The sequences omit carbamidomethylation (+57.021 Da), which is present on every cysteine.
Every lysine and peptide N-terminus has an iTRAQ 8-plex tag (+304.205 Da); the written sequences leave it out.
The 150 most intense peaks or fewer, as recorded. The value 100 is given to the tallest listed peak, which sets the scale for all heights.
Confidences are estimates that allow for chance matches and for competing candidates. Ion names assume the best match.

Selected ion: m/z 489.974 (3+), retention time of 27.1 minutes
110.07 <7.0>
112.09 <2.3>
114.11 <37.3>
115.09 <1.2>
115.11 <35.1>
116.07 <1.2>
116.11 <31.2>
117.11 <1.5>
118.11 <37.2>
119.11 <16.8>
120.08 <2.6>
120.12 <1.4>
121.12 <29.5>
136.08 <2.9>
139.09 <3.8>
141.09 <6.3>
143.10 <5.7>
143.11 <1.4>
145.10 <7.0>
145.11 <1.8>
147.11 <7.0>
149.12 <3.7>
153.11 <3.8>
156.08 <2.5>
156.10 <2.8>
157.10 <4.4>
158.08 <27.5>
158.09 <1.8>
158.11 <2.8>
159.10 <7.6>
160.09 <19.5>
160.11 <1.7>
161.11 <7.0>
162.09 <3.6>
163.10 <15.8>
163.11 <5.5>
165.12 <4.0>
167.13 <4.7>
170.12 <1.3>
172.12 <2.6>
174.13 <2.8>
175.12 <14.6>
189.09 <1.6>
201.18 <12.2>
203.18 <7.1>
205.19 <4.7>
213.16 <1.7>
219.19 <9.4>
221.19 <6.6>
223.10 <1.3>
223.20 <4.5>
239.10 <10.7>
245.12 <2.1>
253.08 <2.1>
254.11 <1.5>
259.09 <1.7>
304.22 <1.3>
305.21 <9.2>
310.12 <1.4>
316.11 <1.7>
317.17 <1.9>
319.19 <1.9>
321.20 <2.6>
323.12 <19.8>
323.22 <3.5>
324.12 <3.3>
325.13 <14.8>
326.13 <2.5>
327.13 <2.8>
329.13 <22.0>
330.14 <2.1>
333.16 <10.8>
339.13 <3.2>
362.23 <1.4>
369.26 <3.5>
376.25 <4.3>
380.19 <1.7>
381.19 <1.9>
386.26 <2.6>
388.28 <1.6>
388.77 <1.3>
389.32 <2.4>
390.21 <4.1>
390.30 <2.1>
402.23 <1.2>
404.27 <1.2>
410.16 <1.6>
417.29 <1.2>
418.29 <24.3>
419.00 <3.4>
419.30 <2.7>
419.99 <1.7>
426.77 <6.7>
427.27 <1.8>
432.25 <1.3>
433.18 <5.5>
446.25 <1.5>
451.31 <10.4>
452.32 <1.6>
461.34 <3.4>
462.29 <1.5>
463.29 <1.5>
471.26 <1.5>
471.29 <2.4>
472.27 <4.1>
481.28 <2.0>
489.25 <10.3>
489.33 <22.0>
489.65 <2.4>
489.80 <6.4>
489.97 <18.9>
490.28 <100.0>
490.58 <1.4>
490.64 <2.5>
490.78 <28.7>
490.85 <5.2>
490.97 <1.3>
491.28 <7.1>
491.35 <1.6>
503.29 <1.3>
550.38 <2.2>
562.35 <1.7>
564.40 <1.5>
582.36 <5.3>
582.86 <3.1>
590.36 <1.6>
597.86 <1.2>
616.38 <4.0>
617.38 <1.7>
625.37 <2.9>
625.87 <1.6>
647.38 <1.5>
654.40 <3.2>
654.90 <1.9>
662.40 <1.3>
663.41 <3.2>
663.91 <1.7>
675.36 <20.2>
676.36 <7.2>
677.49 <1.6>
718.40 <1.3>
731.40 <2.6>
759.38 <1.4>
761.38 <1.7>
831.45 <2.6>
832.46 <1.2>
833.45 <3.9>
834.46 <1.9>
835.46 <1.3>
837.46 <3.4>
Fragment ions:
* 114.11 = tag reporter
* 118.11 = tag reporter
* 115.11 = tag reporter
* 116.11 = tag reporter
* 121.12 = tag reporter
* 489.97 = prec^3
* 119.11 = tag reporter
* 175.12 = y1
* 426.77 = b2^2
* 616.38 = y6
* 369.26 = b1^2
* 731.40 = y7
* 112.09 = imm. R-NH3
* 427.27 = b2^2 13C
* 158.09 = y1-NH3
* 562.35 = b5^2
* 617.38 = y6 13C
* 117.11 = tag reporter
* 120.12 = tag reporter
* 503.29 = y5
* 432.25 = y4
Interpretation: KDLASLGR (weak); KLDISQR (very weak)

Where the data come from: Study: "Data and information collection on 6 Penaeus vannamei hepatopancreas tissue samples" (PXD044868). Species of origin: Penaeus vannamei. Sample details: material: hepatopancreas; treatment: white spot syndrome virus infection; time: 12 h post infection. Protease: trypsin. Measured on Q Exactive HF.